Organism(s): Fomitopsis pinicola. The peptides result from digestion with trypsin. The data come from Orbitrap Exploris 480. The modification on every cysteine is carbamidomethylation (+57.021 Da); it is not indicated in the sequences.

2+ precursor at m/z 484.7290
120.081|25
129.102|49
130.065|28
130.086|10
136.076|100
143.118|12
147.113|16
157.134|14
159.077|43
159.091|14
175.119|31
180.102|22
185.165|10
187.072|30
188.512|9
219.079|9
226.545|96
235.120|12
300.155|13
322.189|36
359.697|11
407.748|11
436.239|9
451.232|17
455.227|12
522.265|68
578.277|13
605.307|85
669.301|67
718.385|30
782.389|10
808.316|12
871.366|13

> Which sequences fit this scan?
DAIM(ox)AEFR
Conf.: confident

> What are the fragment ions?
m/z 175.119: y1
m/z 322.189: y2
m/z 451.232: y3
m/z 522.265: y4
m/z 669.301: y5
m/z 782.389: y6
m/z 187.072: b2
m/z 300.155: b3
m/z 605.307: y5-CH4SO
m/z 159.077: a2
m/z 120.081: immonium F

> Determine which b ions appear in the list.
b2 and b3.

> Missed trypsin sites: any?
The peptide contains none.

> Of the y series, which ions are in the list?
y1, y2, y3, y4, y5 and y6.